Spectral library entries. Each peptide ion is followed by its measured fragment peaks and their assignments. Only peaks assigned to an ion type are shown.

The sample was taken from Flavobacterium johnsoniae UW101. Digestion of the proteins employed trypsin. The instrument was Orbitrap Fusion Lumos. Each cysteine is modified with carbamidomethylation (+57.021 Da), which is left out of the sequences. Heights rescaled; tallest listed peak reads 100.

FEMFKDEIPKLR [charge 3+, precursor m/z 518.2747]
[175.118 24] = y1, [249.122 41] = a2, [257.177 27] = y4++, [277.117 29] = b2, [416.297 16] = y3
[499.799 17] = y8++, [513.348 100] = y4, [638.855 20] = y10++, [755.475 18] = y6, [870.498 30] = y7
[927.384 14] = b7, [998.592 19] = y8
Match confidence: 99%

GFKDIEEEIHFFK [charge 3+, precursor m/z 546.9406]
[147.112 33] = y1, [177.101 100] = a2, [201.122 85] = int. DI-CO, [205.096 7] = b2, [229.118 17] = int. DI
[241.081 11] = int. EE-H2O, [244.129 12] = int. KD, [251.149 13] = int. IH, [257.139 19] = int. HF-CO, [259.091 10] = int. EE
[276.169 12] = y2-H2O, [285.134 45] = int. HF, [289.657 23] = y4++, [294.180 35] = y2, [346.199 13] = y5++
[357.212 10] = int. KDI, [380.191 12] = int. EIH, [388.134 8] = int. EEE, [398.217 18] = int. IHF, [401.715 8] = y6-H2O++
[430.207 8] = b4-H2O, [432.202 10] = int. HFF, [441.248 59] = y3, [448.217 35] = b4, [466.236 8] = y7-H2O++
[486.254 9] = int. KDIE, [509.235 11] = int. EEIH, [527.260 8] = int. EIHF, [530.757 11] = y8-H2O++, [533.306 7] = a5
[560.296 9] = y4-H2O, [561.300 26] = b5, [578.306 69] = y4, [599.789 12] = b10++, [653.817 11] = y10++
[690.342 17] = b6, [691.390 26] = y5, [717.864 18] = y11++, [819.384 13] = b7, [820.430 25] = y6
[931.458 10] = y7-H2O, [948.427 19] = b8, [949.469 34] = y7, [1060.503 17] = y8-H2O, [1061.509 22] = b9
[1078.514 42] = y8, [1306.620 9] = y10
Match confidence: 99%